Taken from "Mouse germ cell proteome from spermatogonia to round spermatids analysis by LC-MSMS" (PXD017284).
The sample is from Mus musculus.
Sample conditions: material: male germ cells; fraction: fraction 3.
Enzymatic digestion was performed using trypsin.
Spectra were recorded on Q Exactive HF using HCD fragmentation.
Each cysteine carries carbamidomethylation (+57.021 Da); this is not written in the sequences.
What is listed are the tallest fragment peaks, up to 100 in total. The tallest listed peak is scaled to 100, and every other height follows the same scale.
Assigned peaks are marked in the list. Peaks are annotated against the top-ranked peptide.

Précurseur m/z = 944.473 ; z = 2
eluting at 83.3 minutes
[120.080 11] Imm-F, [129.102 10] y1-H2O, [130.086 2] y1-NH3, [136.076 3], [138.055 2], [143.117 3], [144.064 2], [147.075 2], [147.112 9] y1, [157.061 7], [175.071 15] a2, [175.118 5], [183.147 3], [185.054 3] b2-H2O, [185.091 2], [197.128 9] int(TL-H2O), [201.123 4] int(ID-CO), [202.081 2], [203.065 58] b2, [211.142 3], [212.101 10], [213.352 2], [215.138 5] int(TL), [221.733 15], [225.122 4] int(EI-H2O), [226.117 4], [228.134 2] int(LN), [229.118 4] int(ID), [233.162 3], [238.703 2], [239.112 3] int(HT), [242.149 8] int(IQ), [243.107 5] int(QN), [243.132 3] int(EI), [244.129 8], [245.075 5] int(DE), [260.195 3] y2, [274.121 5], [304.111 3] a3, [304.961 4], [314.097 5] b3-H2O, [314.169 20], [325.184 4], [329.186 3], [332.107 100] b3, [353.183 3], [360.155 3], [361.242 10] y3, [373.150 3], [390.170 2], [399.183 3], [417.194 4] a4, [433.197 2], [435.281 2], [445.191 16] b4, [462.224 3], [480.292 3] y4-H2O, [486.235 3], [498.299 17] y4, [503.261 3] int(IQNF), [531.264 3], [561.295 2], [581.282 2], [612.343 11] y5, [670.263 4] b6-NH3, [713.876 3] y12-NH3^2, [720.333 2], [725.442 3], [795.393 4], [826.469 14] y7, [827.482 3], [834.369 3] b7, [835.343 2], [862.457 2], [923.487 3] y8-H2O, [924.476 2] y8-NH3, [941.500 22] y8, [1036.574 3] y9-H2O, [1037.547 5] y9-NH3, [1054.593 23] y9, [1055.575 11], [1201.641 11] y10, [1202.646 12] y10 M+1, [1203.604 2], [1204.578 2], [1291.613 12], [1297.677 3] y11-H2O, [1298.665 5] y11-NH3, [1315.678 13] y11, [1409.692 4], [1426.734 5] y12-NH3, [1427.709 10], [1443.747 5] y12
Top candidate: SDEIQNFIDTLNHTLK - near certain
PTMs: none | Explained intensity: 70% | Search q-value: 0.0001 | Neutral mass: 1886.931 Da